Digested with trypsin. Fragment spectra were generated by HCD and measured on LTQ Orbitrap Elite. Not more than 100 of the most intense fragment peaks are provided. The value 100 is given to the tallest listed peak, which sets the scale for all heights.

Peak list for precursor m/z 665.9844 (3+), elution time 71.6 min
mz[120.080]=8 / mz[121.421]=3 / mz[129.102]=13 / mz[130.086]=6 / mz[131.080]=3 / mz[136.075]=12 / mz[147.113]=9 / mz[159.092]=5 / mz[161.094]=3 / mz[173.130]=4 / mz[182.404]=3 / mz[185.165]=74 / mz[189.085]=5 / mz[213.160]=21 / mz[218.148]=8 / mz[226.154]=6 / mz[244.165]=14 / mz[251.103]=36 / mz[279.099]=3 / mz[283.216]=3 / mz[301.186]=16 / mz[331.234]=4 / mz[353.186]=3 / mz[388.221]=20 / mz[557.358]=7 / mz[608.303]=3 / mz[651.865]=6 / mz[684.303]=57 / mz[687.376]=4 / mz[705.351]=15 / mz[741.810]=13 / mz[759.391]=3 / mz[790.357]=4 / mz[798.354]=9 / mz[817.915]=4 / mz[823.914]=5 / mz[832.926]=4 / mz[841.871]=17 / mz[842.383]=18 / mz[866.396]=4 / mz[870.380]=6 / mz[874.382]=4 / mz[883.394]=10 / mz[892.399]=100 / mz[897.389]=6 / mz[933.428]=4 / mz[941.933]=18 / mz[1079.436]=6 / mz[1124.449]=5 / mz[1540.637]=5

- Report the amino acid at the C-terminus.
  K (lysine).

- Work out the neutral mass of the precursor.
  1994.931 Da, from (m/z − 1.00728) × 3.

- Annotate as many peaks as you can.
  147.113 = y(1) | 244.165 = y(2) | 301.186 = y(3) | 388.221 = y(4) | 608.303 = y(6) | 705.351 = y(7) | 353.186 = y(7)^2 | 684.303 = y(11)^2 | 741.810 = y(12)^2 | 798.354 = y(13)^2 | 841.871 = y(14)^2 | 892.399 = y(15)^2 | 941.933 = y(16)^2 | 213.160 = b(2) | 129.102 = y(1)-H2O | 130.086 = y(1)-NH3 | 226.154 = y(2)-H2O | 883.394 = y(15)-H2O^2 | 933.428 = y(16)-NH3^2 | 185.165 = a(2) | 161.094 = int TS-CO | 189.085 = int TS | 251.103 = int YS | 136.075 = imm. Y | 159.092 = imm. W

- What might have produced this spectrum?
  IVTSLDWRC(cam)C(cam)PGYSGPK
Confidence: secure, 99%
Could also be: none in contention

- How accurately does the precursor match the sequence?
  The m/z should be 665.9854 in theory, so the error is -1.4 ppm.

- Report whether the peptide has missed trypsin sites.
  The chain stayed uncut after R8, which makes 1.

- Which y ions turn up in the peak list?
  y1, y2, y3, y4, y6, y7, y11, y12, y13, y14, y15 and y16.

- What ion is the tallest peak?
  m/z 892.399 is labelled y(15)^2, which refers to the last 15 residues (TSLDWRCCPGYSGPK), charge 2+.